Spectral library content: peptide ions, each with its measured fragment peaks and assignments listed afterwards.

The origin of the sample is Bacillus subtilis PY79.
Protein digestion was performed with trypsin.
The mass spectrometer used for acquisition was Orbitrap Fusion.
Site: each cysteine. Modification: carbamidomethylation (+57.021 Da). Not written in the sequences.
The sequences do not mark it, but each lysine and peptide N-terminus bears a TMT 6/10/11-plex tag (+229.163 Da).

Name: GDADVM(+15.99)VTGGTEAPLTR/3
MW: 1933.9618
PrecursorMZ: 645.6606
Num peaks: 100
102.055 2 imm(E)
110.071 2
136.076 3
155.118 2
158.092 2 y1-NH3
159.077 3 internal-TG
166.086 2
173.092 4 internal-EA-CO
175.119 9 y1
176.160 1
178.236 2
183.113 2 internal-VT-H2O
183.149 2 internal-PL-CO
198.088 2 internal-TGG-H2O
201.087 2 internal-EA
201.124 3 internal-VT
211.144 2 internal-PL
213.087 1
216.098 3 internal-TGG
219.116 2 internal-VM(+15.99)-CO
230.171 11 tag ion
243.656 1 y4^2
244.093 1
247.111 3 internal-VM(+15.99)
248.181 3
258.109 1
258.144 1 internal-VTG
259.264 27
261.155 1
276.167 2 y2
284.125 4
294.182 1 internal-PLT-H2O
312.192 2 internal-PLT
313.114 2
327.131 1
337.187 1
344.180 2
344.214 1
376.276 8
384.152 3
384.190 1
385.699 2
389.251 1 y3
398.168 2
402.220 7 b2
412.182 1
413.725 1 y8-H2O^2
426.273 1
428.179 1
443.282 2
447.313 4
469.278 10 y4-NH3
473.257 7 b3
476.750 1
486.305 17 y4
490.282 1
499.216 2
516.299 2
517.274 4
530.351 1
540.316 2 y5-NH3
544.331 4
557.342 24 y5
560.287 2 a4
560.326 2
576.357 4
587.281 2
588.284 100 b4
590.320 1
601.348 1
641.349 3
658.374 3
659.360 10 a5
668.376 1 y6-H2O
686.383 8 y6
687.353 77 b5
689.442 4
742.392 3
755.331 1
759.422 3
770.391 19 b6-CH4SO
787.423 21
816.378 1 b6-H2O
826.440 1 y8-H2O
834.388 40 b6
841.465 12
844.454 15 y8
857.448 1
869.461 1 b7-CH4SO
883.465 8 y9-H2O
900.501 4
901.478 43 y9
933.458 3 b7
940.485 1
958.497 4
970.507 6 b8-CH4SO
984.513 8 y10-H2O
1002.524 34 y10
1083.581 4 y11-H2O
1101.592 12 y11
Assignment confidence: 99%

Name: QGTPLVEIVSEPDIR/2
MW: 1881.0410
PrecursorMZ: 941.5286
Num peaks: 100
102.055 1 imm(E)
110.071 10
116.071 1
120.081 5
136.076 15
157.098 2
159.092 3
169.097 2
169.133 2
175.119 18 y1
176.160 7
178.231 6
183.149 2
188.160 5
199.108 3
201.123 2
211.144 3
213.087 5
215.139 4
227.103 4
229.118 3
230.170 41 tag ion
240.135 2
243.134 6
247.197 2
248.181 8
259.267 100
271.177 5 y2-NH3
288.203 68 y2
294.181 2
298.140 2
310.213 3 internal-PLV
314.150 1
315.177 3
317.203 2
320.161 2
326.171 2 internal-PDI
330.234 9 a1
342.202 1 internal-LVE
358.190 1
358.229 15 b1
376.276 9
386.204 1 y3-NH3
400.240 2
413.167 3
413.255 2
415.251 14 b2
422.220 1
423.198 3
439.256 6 internal-PLVE
459.314 4
464.241 5
472.273 7
472.744 2
483.257 6 y4-NH3
486.742 4
488.304 14 a3
498.289 2 b3-H2O
500.284 11 y4
516.299 21 b3
539.279 3
552.341 2 internal-PLVEI
574.340 3
629.310 3
632.362 3
660.358 4
683.288 2
689.390 1
698.441 7 a5
715.375 2
716.358 4 y6
724.357 2
726.436 15 b5
731.430 5
737.405 2
759.425 4
795.431 3
797.511 2 a6
815.426 2 y7
823.426 4
825.505 9 b6
926.555 2 a7
928.511 4 y8
954.547 18 b7
1038.439 2
1057.551 3 y9
1067.630 5 b8
1092.558 4
1156.624 2 y10
1166.712 2
1167.702 2
1240.611 1
1254.730 2
1270.706 2
1366.761 9 y12
1525.832 5
1595.865 2
1706.937 2
1707.906 2
1724.923 13
Assignment confidence: 99%

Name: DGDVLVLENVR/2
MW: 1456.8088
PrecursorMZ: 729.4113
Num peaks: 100
102.055 3 imm(E)
110.071 2
112.087 1 imm(R-NH3)
115.087 3
116.071 2
120.081 2
136.076 2
143.082 4
157.134 2
175.119 18 y1
176.160 5
178.232 5
183.113 1
185.129 2
185.165 2 internal-VL-CO
187.072 1
188.160 6
201.087 2
201.124 3
213.160 4 internal-VL
214.119 3 internal-NV
215.140 3 internal-LE-CO
226.083 1 internal-EN-H2O
228.135 5
229.119 1
230.171 26 tag ion
241.082 2
243.135 6 internal-LE
244.094 4 internal-EN
248.181 20
257.161 3 y2-NH3
257.197 1
259.266 100
272.125 7 internal-GDV
273.213 14
274.188 4 y2
284.088 3
302.099 2
305.662 1
312.229 2 internal-VLV
314.686 1
315.178 3
326.134 1
342.204 1 internal-VLE
345.198 47 b1
354.178 2
355.125 1
357.178 5 internal-LEN
365.203 1
371.205 6 y3-NH3
371.240 4
376.277 11
385.209 5 internal-GDVL
387.152 2
388.232 13 y3
414.738 3
415.184 3
445.262 2
456.247 2 internal-VLEN
473.332 1
484.278 3
489.361 2
491.305 3
500.243 2 y4-NH3
501.326 2
517.247 25 b3
588.322 2 a4
610.319 1
613.331 2 y5-NH3
616.317 19 b4
628.364 3
630.359 4 y5
642.347 1
701.406 6
710.480 2
711.393 1 b5-H2O
720.409 2 precursor-H2O^2
726.410 1
800.475 4 a6
828.470 30 b6
842.512 7 y7
855.498 1
899.514 3
941.576 44 y8
1039.581 2 y9-NH3
1042.610 1
1056.608 2 y9
1070.596 7 b8
1095.626 2 y10-H2O
1096.607 1 y10-NH3
1113.629 76 y10
1139.609 5
1182.651 8
1184.640 5 b9
1210.645 2
1211.632 4
1228.657 13
1255.712 1
1282.669 14
1299.688 48
Assignment confidence: 99%